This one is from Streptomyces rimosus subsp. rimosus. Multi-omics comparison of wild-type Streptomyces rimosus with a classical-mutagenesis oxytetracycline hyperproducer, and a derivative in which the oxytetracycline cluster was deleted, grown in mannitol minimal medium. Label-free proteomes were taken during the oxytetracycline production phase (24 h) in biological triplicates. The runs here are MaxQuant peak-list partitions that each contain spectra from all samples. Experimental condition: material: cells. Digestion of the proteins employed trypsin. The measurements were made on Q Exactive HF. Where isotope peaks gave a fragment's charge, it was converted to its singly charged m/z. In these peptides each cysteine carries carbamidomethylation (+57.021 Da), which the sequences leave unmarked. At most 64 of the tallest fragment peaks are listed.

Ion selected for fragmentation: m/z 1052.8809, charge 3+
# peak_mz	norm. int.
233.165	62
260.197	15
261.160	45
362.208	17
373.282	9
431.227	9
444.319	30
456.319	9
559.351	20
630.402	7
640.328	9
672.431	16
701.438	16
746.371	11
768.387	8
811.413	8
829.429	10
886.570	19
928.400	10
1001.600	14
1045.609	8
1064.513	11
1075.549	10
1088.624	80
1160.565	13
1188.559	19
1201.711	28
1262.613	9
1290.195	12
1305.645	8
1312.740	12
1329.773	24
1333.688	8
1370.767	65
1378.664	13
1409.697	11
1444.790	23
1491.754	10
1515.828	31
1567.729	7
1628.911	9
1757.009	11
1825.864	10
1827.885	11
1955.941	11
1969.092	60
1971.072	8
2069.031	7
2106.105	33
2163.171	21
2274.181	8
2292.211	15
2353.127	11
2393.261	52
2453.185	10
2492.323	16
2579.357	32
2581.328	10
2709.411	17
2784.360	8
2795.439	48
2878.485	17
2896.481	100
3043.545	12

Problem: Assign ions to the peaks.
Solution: {"260.20": "y2", "373.28": "y3", "444.32": "y4", "559.35": "y5", "672.43": "y6", "886.57": "y8", "1001.60": "y9", "1088.62": "y10", "1201.71": "y11", "1329.77": "y12", "1444.79": "y13", "1515.83": "y14", "1628.91": "y15", "1757.01": "y16", "1969.09": "y18", "2163.17": "y20", "2292.21": "y21", "2393.26": "y22", "2492.32": "y23", "2579.36": "y24", "1290.20": "y24(2+)", "2795.44": "y26", "2896.48": "y27", "3043.55": "y28", "261.16": "b2", "362.21": "b3", "1188.56": "b11", "1827.89": "b17", "1955.94": "b18", "2069.03": "b19", "2784.36": "b26", "1312.74": "y12-NH3", "2274.18": "y21-H2O", "2878.49": "y27-H2O", "431.23": "b4-H2O", "746.37": "b7-H2O", "233.17": "a2", "1160.57": "a11", "640.33": "internal-PDKIAD"}

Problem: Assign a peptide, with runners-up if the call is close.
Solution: LFTSESVTEGHPDKIADQISDTILDALLK
Certainty: 0.99
Alternatives: none found

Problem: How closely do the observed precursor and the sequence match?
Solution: By calculation the m/z is 1052.8819, which means an error of -0.9 ppm.

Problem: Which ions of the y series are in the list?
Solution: y2, y3, y4, y5, y6, y8, y9, y10, y11, y12, y13, y14, y15, y16, y18, y20, y21, y22, y23, y24, y26, y27 and y28.